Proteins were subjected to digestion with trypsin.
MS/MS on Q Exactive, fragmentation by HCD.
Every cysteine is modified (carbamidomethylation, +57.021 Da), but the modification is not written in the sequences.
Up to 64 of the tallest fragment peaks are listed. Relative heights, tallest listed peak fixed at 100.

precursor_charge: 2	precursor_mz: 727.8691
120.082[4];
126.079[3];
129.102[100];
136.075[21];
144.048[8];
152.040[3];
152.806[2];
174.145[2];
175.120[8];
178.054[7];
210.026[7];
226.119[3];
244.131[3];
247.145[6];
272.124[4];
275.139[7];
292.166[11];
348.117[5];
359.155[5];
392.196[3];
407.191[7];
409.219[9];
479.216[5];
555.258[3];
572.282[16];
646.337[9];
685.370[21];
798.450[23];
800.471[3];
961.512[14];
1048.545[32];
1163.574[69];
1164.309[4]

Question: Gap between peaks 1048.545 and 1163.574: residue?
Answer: It works out to 115.029, which fits aspartate (D) (residue mass 115.027).

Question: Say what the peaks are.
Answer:
- 120.082: Imm-F
- 136.075: Imm-Y
- 175.120: y1
- 244.131: int KD
- 275.139: b2-NH3
- 292.166: b2
- 392.196: y3-NH3
- 407.191: b3
- 409.219: y3
- 479.216: int DSYL
- 555.258: y4-NH3
- 572.282: y4
- 646.337: y10^2
- 685.370: y5
- 798.450: y6
- 961.512: y7
- 1048.545: y8
- 1163.574: y9

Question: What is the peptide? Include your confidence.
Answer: YKDSYLLYSFR (99%)

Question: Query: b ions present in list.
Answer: b2 and b3.

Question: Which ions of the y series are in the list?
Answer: y1, y3, y4, y5, y6, y7, y8, y9 and y10.

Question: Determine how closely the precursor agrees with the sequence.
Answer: That is an error of -0.4 ppm, since the calculated m/z is 727.8694.

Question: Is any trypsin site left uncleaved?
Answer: Yes, 1: after K2.